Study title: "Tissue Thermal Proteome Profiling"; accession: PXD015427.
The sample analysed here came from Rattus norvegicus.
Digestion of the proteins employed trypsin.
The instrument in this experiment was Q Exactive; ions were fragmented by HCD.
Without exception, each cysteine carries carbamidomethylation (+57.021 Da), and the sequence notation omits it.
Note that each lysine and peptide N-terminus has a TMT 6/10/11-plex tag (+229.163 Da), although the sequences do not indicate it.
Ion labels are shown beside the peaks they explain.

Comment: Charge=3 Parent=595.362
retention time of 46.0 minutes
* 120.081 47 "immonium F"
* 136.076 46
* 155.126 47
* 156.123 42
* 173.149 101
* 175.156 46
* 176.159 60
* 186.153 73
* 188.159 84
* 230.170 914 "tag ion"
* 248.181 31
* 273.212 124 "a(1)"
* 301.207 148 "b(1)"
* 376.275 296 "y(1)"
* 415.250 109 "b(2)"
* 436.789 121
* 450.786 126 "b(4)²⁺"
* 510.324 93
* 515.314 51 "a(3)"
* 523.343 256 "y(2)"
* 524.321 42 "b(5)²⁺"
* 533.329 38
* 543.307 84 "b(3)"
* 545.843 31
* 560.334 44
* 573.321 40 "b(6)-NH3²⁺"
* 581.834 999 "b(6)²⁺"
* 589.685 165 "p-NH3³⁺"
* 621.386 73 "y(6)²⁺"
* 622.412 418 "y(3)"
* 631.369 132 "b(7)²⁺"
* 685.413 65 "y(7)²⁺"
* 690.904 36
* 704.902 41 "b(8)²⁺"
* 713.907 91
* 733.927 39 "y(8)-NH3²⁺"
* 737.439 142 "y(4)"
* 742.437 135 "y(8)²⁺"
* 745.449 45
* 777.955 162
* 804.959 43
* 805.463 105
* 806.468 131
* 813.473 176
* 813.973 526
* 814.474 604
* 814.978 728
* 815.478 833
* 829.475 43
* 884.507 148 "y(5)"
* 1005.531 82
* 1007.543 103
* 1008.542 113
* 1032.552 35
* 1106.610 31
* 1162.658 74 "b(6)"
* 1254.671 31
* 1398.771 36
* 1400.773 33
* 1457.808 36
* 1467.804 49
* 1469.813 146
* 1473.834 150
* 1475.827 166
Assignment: ANQKFDVFK
Match probability: 0.99
Other candidates: n/a
PTMs: only the fixed ones | Explained intensity: 46% | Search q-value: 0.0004 | Protein match: Cystatin-B (Cstb, P01041) | Species: Rattus norvegicus | Neutral mass: 1783.064 Da | Order taken from the database: none